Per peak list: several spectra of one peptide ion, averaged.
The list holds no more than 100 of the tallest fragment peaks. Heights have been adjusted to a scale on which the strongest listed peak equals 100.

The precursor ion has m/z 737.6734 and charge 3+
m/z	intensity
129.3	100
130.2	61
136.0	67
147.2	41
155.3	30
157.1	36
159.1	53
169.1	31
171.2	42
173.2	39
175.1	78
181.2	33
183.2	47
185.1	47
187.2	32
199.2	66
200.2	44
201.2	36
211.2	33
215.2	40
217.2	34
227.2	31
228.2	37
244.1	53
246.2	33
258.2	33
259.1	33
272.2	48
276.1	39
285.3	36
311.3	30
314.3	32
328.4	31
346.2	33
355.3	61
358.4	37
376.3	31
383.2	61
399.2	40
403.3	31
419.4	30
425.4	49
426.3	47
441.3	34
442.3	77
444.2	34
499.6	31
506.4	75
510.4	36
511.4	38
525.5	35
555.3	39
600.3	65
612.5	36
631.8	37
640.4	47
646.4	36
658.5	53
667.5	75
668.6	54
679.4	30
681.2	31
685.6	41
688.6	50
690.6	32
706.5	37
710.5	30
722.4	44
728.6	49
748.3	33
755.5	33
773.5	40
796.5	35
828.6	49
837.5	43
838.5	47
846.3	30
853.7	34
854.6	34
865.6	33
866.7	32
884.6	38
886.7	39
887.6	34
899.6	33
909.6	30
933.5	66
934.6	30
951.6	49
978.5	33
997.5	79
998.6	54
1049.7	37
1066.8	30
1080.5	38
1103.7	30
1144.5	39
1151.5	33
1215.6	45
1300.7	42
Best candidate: ESALGNIPTIAFC[+57.0215]DTDSPM[+15.9949]R 99%
Mods: carbamidomethylation on C13 and oxidation on M19
Molecular formula: C92H147N25O34S2
Monoisotopic mass: 2209.9984 Da
Explained intensity: 15%
Bond coverage: 11 of 19
Order taken from the database: E1-S2, A3-I7, P8-I10, P18-M19
Marked peaks: 175.1 -> y1, 217.2 -> b2, 311.3 -> y5^2+, 419.4 -> y3, 506.4 -> y4, 685.6 -> b7, 722.4 -> y6, 837.5 -> y7, 853.7 -> b16^2+, 997.5 -> y8, 998.6 -> y8 isotope, 1144.5 -> y9, 1215.6 -> y10

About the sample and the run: Source organism: Zea mays. The data were collected using HCD fragmentation. Fragment masses are of low resolution, good to about 0.5 m/z.